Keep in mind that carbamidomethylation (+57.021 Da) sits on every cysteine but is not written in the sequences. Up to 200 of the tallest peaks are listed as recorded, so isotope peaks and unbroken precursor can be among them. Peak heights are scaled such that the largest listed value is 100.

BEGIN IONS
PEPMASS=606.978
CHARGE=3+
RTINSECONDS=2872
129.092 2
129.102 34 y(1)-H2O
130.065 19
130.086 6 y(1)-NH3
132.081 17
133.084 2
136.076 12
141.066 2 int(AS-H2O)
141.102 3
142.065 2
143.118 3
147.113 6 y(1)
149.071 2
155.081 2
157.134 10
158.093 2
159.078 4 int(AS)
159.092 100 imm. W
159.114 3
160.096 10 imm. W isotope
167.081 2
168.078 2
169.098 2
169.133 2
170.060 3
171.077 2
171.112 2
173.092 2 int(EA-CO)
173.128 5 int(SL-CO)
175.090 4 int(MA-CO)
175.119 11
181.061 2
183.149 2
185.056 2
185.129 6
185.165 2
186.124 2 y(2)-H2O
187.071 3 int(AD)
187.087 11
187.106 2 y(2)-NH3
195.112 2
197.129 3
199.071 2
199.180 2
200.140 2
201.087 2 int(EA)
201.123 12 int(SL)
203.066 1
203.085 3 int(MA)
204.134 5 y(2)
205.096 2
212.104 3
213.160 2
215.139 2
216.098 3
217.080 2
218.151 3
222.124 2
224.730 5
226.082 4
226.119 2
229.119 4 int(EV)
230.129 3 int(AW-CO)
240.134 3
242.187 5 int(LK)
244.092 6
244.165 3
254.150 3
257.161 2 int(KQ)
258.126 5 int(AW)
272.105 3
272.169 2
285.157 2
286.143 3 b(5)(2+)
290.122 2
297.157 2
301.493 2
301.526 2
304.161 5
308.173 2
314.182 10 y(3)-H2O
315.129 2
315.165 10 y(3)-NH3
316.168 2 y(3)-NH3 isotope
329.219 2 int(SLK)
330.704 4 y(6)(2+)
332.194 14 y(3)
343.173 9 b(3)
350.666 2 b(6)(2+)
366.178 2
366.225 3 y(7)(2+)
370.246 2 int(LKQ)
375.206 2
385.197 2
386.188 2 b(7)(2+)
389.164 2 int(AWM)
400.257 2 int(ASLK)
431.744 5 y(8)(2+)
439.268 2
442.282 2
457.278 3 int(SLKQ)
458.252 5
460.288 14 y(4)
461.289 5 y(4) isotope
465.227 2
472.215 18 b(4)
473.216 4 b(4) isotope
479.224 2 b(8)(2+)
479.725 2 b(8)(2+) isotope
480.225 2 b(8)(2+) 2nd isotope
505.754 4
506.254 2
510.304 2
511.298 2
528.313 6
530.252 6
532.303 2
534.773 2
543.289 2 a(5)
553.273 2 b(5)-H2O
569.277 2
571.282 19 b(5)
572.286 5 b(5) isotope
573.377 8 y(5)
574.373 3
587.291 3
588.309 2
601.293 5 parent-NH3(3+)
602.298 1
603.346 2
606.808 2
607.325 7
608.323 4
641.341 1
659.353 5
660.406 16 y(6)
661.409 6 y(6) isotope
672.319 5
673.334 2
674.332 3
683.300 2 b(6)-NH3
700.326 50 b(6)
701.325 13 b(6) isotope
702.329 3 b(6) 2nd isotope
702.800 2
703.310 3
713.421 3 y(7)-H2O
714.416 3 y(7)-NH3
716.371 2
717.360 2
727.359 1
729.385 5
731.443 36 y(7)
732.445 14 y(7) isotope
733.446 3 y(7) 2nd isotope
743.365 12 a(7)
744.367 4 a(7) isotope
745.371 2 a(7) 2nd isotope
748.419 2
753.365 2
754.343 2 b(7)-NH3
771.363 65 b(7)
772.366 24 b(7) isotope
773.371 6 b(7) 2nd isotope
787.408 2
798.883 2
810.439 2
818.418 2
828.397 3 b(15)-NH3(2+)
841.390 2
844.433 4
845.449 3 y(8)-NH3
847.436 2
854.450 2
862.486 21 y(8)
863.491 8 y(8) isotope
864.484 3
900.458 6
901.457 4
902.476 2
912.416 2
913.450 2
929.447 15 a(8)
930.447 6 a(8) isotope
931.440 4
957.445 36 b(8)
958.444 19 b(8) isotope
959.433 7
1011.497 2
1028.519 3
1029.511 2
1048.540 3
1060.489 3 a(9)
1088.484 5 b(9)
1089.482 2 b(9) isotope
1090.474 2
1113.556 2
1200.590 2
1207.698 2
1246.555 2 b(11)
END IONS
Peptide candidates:
- RADEVEAWMASLKQGK (99%)
Mods: none
Elemental formula: C78H127N23O25S
Theoretical neutral mass: 1817.9094 Da
Intensity explained: 67%
Bond coverage: 13 of 15

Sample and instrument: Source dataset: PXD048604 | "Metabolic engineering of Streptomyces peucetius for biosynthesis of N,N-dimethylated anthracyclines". The sample derives from Streptomyces peucetius subsp. caesius. The protein sample was treated with trypsin for digestion. MS instrument: Q Exactive HF | fragmentation: HCD.